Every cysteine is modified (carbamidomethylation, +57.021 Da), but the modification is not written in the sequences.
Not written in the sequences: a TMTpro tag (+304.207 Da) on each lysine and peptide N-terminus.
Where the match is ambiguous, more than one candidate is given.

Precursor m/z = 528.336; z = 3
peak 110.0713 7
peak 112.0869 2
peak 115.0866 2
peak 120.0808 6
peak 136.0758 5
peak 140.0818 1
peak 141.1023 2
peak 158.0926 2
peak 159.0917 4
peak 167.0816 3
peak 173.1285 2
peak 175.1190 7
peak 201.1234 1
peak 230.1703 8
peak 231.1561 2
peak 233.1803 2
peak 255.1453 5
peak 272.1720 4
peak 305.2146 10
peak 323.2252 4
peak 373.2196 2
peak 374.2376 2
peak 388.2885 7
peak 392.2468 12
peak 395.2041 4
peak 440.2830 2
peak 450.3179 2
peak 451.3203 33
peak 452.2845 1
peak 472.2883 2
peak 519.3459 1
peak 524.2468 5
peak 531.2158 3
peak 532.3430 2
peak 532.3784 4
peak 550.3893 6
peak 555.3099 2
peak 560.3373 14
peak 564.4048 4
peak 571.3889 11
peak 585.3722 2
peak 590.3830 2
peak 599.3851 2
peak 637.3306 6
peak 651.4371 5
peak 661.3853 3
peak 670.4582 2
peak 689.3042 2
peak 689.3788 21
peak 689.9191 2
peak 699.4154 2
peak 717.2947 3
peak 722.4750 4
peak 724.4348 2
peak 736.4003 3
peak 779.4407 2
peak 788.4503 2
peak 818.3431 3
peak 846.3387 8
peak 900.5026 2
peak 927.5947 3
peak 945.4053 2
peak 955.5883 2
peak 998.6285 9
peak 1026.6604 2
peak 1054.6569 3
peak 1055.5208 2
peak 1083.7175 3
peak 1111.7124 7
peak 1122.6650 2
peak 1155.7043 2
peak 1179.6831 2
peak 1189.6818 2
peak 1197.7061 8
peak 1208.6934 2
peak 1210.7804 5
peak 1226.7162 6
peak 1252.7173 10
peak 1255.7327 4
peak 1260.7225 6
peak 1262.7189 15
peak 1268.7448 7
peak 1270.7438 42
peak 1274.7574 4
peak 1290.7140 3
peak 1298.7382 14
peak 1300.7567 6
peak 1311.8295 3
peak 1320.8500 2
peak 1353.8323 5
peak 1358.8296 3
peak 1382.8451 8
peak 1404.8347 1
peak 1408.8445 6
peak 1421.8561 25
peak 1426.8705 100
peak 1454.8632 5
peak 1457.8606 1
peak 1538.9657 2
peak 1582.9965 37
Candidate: FKNIVTPR (highly likely, 90%)
Mods: only the fixed ones; Chemical formula: C61[13C]14H125N15[15N]4O17; Calculated monoisotopic mass: 1581.9852 Da; Matched intensity: 17%; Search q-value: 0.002; Protein: Myelin basic protein (Mbp, P02688); Residues: 114-121; Protein's organism: Rattus norvegicus; Neutral mass: 1581.986 Da; Peptide ends: one end was not made by the enzyme
Assignments:
- 112.0869: immonium R-NH3
- 120.0808: immonium F
- 158.0926: y1-NH3
- 175.1190: y1
- 255.1453: y2-NH3
- 272.1720: y2
- 305.2146: intact tag
- 373.2196: y3
- 452.2845: b1
- 472.2883: y4
- 585.3722: y5
- 699.4154: y6
- 998.6285: b3
- 1083.7175: a4
- 1111.7124: b4
- 1210.7804: b5
- 1311.8295: b6
- 1582.9965: prec

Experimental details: Source organism: Rattus norvegicus. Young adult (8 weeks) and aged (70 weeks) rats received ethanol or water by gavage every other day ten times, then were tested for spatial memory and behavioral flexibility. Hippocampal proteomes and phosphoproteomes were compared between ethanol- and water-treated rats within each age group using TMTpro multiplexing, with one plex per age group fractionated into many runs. The sample: material: hippocampus; time: young adult (8 weeks old at start); tmt mix: ethanol gavage and water gavage rats; fraction: 1. The peptides come from proteins digested with trypsin. The measurements were made on Q Exactive HF.